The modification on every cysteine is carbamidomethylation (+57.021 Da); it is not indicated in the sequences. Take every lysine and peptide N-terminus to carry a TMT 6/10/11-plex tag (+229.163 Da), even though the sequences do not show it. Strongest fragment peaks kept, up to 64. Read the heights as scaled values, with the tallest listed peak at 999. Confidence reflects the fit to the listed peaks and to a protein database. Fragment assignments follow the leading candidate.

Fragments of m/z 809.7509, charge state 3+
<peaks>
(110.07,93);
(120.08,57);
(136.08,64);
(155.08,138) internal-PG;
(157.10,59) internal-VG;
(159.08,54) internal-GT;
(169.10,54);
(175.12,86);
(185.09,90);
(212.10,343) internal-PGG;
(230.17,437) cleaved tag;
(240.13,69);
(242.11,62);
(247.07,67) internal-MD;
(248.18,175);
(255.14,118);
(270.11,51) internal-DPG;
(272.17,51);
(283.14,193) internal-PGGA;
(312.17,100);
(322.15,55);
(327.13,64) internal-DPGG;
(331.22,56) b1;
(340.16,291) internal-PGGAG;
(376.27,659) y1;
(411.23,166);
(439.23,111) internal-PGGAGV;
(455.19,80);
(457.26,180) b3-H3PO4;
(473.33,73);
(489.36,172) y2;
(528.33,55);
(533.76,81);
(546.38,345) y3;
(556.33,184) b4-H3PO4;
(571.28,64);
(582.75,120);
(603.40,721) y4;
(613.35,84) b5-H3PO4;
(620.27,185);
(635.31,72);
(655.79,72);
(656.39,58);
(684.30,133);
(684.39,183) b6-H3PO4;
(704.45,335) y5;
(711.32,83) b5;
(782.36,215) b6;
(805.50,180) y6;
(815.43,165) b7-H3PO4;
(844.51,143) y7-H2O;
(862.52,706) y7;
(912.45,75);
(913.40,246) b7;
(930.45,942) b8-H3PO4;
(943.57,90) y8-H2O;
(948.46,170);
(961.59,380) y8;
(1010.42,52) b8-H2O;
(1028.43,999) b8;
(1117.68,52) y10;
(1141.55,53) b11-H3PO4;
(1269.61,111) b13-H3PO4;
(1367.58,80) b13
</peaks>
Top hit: TGS(+79.97)VGAMDPGGAGVVGTTGGLK
Est. probability: 95%
Formula: C94[13C]8H174N25[15N]2O36PS | Theoretical neutral mass: 2426.2282 Da | Precursor error: +1.1 ppm | Cleavages seen: 15 of 21 | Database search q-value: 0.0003 | Protein's organism: Chlamydomonas reinhardtii | Order taken from the database: G2-G5, P9-A12

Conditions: The sample comes from Chlamydomonas reinhardtii. Experimental condition: method: TMT 6-plex, Q Exactive Plus. Proteolysis: trypsin. The fragmentation method was HCD.